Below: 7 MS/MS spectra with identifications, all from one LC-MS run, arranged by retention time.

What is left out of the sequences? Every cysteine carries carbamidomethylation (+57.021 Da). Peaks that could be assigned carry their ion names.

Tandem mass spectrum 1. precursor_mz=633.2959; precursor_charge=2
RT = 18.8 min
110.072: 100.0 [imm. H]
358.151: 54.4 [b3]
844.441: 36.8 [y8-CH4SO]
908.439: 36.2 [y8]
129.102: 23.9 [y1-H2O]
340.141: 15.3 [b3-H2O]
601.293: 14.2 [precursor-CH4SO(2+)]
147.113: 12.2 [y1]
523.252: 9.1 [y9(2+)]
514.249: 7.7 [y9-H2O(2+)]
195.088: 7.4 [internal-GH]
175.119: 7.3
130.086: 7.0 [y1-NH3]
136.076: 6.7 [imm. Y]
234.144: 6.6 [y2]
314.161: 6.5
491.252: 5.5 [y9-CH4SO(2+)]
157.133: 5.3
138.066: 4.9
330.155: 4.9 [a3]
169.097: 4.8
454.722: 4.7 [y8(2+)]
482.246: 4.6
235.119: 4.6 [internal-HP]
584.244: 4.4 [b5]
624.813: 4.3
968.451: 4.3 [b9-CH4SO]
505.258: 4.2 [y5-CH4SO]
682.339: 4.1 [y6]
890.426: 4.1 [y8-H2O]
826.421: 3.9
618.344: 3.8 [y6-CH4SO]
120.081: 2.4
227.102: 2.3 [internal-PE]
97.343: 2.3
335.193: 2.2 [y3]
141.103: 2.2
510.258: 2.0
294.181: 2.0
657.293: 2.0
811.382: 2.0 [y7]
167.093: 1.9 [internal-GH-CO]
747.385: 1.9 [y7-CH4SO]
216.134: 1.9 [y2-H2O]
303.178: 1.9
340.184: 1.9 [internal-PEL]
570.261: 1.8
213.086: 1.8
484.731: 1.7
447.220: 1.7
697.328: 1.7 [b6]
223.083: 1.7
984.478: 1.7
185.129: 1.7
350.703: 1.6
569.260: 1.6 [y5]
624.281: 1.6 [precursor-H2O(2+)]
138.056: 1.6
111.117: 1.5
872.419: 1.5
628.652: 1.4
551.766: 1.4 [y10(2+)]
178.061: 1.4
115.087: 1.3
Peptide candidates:
- YGHPELSM[+15.9949]TSK (99%)
Modified residues: oxidation on M8 | Intensity explained: 84% | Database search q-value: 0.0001 | Order not fixed by the main ion series: S7-M8

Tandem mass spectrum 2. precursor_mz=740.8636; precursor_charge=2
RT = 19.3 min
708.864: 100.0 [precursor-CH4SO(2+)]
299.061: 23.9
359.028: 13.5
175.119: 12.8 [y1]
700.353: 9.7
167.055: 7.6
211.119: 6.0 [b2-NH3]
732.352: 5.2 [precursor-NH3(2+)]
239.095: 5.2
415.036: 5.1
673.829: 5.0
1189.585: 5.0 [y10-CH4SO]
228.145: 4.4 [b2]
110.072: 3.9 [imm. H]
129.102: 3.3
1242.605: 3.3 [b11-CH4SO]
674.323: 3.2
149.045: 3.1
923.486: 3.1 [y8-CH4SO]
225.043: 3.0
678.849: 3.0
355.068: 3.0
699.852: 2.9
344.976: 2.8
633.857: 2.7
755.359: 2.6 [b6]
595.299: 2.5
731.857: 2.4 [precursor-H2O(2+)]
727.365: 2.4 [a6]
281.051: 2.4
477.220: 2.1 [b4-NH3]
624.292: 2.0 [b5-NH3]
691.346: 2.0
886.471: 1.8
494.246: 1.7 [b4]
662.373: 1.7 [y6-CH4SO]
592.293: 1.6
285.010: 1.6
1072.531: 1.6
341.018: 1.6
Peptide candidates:
- ARHEFNPM[+15.9949]LGHR (90%)
Modified residues: oxidation on M8 | Intensity explained: 59% | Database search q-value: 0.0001 | Order not fixed by the main ion series: A1-R2, H3-E4, F5-N6, P7-H11

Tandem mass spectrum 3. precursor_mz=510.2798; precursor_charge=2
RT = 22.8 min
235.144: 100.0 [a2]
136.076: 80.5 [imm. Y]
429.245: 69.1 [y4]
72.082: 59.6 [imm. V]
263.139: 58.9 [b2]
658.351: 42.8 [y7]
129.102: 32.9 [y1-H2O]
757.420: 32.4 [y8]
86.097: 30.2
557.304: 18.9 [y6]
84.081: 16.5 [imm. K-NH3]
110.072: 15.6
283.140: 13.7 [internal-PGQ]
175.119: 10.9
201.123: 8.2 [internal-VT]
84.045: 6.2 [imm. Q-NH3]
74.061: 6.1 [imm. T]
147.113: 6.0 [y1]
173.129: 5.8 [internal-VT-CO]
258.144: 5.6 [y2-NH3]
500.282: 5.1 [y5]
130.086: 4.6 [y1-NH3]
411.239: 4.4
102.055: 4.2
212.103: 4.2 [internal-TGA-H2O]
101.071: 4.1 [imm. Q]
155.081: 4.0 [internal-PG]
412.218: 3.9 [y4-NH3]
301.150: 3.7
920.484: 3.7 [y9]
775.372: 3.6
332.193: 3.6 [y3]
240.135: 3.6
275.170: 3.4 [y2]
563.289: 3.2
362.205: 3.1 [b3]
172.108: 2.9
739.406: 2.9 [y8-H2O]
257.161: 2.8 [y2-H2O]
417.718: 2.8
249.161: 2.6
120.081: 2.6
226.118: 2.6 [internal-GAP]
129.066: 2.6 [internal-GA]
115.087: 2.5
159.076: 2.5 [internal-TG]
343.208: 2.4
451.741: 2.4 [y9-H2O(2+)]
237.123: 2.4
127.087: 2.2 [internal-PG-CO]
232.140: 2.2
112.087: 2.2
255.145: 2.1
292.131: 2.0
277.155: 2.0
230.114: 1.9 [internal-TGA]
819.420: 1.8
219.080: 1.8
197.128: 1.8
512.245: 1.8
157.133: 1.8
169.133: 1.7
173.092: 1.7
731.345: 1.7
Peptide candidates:
- VYVTGAPGQK (99%)
Modified residues: none | Intensity explained: 84% | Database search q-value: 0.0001 | Order not fixed by the main ion series: none

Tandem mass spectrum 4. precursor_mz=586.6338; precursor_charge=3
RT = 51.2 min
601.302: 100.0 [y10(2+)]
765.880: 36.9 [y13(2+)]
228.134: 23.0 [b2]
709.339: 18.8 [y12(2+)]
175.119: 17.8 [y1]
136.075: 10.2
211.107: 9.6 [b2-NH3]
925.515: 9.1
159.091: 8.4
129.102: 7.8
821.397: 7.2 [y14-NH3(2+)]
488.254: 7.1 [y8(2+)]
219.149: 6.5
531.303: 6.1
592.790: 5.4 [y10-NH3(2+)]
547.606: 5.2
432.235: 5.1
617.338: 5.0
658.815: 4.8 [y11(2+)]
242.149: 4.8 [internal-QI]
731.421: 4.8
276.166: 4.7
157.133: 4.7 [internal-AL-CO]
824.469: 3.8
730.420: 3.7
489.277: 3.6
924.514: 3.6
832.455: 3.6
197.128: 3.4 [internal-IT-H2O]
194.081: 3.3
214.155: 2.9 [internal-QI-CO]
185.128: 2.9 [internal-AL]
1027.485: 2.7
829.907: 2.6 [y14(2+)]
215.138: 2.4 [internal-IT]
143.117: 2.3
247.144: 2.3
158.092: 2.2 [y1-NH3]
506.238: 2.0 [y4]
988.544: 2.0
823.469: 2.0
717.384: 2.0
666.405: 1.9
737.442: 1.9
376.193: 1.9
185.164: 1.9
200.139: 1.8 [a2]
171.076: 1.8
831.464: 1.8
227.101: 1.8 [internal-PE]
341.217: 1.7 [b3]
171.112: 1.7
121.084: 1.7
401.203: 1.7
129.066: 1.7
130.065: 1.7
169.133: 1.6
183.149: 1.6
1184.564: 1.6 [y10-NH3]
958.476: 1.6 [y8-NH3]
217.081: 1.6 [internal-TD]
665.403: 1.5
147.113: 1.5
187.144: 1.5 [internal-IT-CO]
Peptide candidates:
- VQITDPEALREMAER (99%)
Modified residues: none | Intensity explained: 67% | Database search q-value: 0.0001 | Order not fixed by the main ion series: P6-E7, A8-E11, M12-E14
Looks chimeric with: NTDGSTDYGILQINSR, 3+, precursor 585.28. Ions: y3 376.193, y4 489.277, y5 617.338, y6 730.420

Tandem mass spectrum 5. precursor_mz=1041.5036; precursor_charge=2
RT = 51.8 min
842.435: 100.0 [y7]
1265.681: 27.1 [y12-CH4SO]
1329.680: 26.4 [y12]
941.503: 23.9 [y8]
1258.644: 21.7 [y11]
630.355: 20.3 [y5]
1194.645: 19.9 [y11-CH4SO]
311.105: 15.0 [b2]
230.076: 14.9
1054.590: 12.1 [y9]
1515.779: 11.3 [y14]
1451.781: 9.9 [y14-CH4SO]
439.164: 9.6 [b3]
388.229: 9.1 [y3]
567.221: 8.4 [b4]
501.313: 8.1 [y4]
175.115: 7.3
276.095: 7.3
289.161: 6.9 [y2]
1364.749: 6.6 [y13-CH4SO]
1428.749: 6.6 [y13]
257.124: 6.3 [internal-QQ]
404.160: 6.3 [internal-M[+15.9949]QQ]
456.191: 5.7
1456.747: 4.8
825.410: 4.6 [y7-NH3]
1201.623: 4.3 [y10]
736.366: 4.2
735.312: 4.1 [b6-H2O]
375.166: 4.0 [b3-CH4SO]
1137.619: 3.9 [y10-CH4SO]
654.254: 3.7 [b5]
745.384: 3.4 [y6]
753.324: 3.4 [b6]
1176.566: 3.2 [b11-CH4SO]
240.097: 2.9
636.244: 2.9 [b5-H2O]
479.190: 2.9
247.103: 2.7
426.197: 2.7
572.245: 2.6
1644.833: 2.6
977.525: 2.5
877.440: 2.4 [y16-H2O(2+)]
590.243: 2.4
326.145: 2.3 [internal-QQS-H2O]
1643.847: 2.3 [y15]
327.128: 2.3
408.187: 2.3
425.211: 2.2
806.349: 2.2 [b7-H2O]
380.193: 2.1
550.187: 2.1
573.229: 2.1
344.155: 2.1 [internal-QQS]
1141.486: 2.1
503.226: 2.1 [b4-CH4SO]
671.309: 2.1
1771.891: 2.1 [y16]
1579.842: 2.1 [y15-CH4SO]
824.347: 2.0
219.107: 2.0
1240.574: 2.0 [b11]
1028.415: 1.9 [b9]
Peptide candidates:
- YM[+15.9949]QQSVAGM[+15.9949]IVPDEIVNR (99%)
Modified residues: oxidation on M2 and oxidation on M9 | Intensity explained: 83% | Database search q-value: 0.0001 | Order not fixed by the main ion series: Y1-M2, N17-R18

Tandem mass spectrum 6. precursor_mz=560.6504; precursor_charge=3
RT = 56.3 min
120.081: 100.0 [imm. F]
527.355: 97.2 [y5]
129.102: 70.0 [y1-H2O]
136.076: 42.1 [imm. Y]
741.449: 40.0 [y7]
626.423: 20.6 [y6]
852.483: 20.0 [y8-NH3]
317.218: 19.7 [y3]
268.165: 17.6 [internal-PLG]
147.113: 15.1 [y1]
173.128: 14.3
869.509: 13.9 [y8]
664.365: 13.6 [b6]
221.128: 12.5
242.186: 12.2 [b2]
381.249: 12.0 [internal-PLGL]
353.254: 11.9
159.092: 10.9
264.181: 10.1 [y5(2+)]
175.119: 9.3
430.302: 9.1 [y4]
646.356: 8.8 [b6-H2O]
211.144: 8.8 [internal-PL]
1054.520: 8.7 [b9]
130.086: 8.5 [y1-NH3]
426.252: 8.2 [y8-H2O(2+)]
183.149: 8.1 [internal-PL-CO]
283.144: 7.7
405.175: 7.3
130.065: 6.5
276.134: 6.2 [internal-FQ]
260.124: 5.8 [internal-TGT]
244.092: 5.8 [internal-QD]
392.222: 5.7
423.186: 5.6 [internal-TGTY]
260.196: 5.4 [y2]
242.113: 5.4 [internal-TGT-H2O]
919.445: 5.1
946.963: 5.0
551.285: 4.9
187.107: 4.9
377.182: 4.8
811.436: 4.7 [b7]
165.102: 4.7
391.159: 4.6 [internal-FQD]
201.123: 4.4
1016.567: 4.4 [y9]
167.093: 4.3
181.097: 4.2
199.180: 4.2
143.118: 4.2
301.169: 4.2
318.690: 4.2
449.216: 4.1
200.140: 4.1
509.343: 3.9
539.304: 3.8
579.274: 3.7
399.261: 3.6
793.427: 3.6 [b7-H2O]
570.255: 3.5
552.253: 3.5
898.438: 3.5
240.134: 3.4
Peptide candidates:
- LKTGTYFQDVPLGLK (99%)
Modified residues: none | Intensity explained: 77% | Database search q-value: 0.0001 | Order not fixed by the main ion series: L1-K2, T3-Y6

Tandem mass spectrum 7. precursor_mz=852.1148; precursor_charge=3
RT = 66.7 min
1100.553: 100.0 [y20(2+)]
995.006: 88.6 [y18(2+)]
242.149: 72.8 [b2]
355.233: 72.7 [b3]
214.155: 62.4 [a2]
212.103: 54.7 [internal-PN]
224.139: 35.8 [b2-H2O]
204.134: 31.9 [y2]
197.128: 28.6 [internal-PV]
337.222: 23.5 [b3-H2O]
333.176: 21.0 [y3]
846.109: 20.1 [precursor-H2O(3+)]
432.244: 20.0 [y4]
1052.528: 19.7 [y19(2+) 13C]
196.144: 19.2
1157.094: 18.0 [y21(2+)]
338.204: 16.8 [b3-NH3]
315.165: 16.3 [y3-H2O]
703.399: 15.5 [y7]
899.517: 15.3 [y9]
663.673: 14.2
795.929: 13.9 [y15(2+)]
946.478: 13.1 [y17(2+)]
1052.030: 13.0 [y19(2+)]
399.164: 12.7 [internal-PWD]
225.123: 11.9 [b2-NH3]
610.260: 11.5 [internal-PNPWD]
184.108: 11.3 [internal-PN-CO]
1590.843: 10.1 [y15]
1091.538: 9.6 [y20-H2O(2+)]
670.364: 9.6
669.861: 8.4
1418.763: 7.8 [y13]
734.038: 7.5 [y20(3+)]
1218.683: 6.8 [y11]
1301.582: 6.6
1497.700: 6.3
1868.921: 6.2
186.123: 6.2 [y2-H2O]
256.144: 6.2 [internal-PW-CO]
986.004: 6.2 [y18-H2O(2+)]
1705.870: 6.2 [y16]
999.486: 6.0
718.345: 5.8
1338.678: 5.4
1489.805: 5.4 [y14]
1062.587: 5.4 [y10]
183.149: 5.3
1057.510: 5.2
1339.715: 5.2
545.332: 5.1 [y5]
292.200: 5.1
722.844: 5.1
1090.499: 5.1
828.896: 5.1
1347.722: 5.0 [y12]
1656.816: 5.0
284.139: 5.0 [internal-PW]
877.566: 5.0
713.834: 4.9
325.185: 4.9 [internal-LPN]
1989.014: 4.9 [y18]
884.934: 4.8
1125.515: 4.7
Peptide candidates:
- QLLPNPWDTAAERYPVGTIVEGK (99%)
Modified residues: none | Intensity explained: 86% | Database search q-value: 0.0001 | Order not fixed by the main ion series: Q1-L2, P15-V16, G17-T18, G22-K23

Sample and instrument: Organism(s): Moorella thermoacetica ATCC 39073. Recorded for this sample: strain: ATCC 39073; material: spores; treatment: sporulation at 55 °C; medium: meat liver agar; extract: total spore protein extract. Protease used: trypsin. Fragment spectra were generated by HCD and measured on Exactive Plus.